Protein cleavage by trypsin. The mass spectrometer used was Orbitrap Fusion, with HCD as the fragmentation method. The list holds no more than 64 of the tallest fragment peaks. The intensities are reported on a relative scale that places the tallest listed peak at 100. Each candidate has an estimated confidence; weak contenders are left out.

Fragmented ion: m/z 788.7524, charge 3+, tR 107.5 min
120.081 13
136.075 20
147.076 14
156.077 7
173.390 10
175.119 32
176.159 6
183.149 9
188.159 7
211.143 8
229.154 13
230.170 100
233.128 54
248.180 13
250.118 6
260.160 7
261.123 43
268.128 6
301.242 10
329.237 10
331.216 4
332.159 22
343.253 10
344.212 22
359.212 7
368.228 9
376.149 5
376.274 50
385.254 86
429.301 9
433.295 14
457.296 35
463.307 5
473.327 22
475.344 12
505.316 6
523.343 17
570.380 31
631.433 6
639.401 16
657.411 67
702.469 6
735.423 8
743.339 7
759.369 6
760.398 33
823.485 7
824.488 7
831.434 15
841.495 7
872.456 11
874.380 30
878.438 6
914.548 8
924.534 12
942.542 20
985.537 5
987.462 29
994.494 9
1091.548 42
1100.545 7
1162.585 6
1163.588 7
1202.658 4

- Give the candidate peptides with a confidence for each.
  - [+229.1629]-NILSPSTPYAPYAPYDPLR [0.99]

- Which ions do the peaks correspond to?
  Y immonium = 136.075, y1 = 175.119, int(PL-CO) = 183.149, int(PL) = 211.143, cleaved tag = 230.170, int(PY-CO) = 233.128, int(PY) = 261.123, int(PYA) = 332.159, b1 = 344.212, y3-NH3 = 368.228, int(PYD) = 376.149, y3 = 385.254, a2 = 429.301, b2 = 457.296, b3 = 570.380, b4-H2O = 639.401, b4 = 657.411, y6 = 760.398, b6-H2O = 823.485, b6-H2O 13C = 824.488, y7 = 831.434, b6 = 841.495, a7 = 914.548, b7-H2O = 924.534, b7 = 942.542, y8 = 994.494, y9 = 1091.548, y10 = 1162.585, y10 13C = 1163.588, b9 = 1202.658

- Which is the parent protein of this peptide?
  Kinesin heavy chain 73, isoform E (Khc-73, A0A0B4KFR5), residues 620 to 638 (other genes whose proteins hold it: 1).

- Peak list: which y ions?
  y1, y3, y6, y7, y8, y9 and y10.

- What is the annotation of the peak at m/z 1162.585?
  The signal at m/z 1162.585 corresponds to y10, namely the last 10 residues (APYAPYDPLR), charge 1+.

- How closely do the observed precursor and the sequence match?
  A theoretical m/z of 788.7528 puts the error at -0.5 ppm.